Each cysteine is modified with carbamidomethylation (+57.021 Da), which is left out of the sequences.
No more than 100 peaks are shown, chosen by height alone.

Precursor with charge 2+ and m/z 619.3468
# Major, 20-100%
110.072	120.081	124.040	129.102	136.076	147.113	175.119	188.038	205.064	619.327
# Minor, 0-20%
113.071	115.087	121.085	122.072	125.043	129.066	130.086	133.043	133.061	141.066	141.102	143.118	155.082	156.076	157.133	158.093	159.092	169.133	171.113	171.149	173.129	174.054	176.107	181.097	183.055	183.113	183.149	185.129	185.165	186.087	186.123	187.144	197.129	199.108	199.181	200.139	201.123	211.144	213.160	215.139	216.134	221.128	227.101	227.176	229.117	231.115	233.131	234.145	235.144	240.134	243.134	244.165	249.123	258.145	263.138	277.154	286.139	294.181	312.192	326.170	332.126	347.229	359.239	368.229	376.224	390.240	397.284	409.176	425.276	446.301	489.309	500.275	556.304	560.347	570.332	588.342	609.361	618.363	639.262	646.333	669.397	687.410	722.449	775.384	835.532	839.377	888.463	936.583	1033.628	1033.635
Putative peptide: GM(ox)PTIIYVISK, probability 0.99
Mods: oxidation on M2
Molecular formula: C57H96N12O16S
Bonds covered: 9 of 10
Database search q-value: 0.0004
Observed mass: 1236.679 Da
Annotation:
- y1-H2O, 129.102
- y1-NH3, 130.086
- immonium Y, 136.076
- b2-CH4SO, 141.066
- y1, 147.113
- b2, 205.064
- y2-H2O, 216.134
- y2, 234.145
- y3, 347.229
- y4, 446.301
- y5, 609.361
- y6, 722.449
- y7, 835.532
- y8, 936.583
- y9, 1033.628

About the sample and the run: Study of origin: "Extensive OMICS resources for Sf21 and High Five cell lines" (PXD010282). Organisms in this study: Spodoptera frugiperda and Trichoplusia ni. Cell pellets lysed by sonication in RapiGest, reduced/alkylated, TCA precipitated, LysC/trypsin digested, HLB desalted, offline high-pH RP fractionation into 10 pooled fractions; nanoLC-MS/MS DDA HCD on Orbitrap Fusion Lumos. Conditions of this sample: strain: Sf21; material: cells; extract: tryptic peptides, high pH reversed-phase prefractionated; method: MaxQuant Andromeda peak list, HCD FTMS. Digestion was done with trypsin. Fragment peaks have been charge-reduced to 1+ wherever their charge could be determined.